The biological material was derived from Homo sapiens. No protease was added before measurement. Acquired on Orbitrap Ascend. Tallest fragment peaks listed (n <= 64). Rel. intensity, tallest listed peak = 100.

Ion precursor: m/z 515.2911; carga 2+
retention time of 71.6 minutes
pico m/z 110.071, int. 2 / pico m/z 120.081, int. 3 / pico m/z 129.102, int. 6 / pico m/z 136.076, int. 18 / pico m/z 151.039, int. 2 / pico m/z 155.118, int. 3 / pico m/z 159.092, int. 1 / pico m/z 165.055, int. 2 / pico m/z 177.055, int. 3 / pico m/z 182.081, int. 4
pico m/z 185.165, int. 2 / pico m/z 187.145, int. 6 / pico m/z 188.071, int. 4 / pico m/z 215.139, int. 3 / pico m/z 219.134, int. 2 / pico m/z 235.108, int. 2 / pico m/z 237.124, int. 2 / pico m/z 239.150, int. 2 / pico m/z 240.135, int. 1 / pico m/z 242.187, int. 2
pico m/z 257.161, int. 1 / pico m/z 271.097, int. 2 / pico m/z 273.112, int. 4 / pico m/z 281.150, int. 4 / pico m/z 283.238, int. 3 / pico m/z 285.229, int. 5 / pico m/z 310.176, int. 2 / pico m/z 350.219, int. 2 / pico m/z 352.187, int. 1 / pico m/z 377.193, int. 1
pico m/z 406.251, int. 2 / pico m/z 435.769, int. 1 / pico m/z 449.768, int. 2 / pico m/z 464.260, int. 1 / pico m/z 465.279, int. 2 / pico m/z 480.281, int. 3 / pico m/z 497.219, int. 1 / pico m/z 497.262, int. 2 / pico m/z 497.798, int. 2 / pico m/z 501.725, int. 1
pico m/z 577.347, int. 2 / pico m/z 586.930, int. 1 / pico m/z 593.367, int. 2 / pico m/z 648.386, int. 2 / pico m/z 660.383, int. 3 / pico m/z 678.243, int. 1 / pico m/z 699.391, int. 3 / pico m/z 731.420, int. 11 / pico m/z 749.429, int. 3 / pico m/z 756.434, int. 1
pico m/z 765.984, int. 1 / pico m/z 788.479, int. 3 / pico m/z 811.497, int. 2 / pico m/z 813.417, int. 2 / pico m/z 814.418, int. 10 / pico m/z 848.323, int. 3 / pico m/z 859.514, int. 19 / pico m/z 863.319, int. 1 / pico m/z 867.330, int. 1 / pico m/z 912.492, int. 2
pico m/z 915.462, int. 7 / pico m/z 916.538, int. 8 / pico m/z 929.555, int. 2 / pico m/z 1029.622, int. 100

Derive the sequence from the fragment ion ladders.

A neutral mass of 1028.568 Da follows from the precursor at m/z 515.2911 with charge 2+.

Take a proton (1.007) as the start and read the b series from the N-terminus:
b ion 350.219: +349.212 = a gap that this step does not resolve
b ion 464.260: +114.041 = N
b ion 577.347: +113.087 = L/I
b ion 648.386: +71.039 = A
b ion 749.429: +101.043 = T
b ion 912.492: +163.063 = Y
Difference between MH+ less water and the last b ion: 99.07 = V

Reading, N- to C-terminus: (349.212 Da)NLATYV (unresolved stretches are given as masses). Read L as L or I.

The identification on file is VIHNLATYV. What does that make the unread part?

349.212 Da is VIH, whose residues add up to 349.211.
The peptide's calculated mass is 1028.565 Da.

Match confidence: almost certain, 99%
Ions assigned: 281.150 (y_2); 350.219 (b_3); 464.260 (b_4); 577.347 (b_5); 648.386 (b_6); 749.429 (b_7); 912.492 (b_8); 731.420 (b_7-H2O); 185.165 (a_2); 110.071 (immonium H); 136.076 (immonium Y)
Apparently also in the isolation window: GLAKRVWSL, charge 2, m/z 515.31; its peaks: 219.134 (y_2); 660.383 (y_5); 788.479 (y_6); 811.497 (b_7); 859.514 (y_7)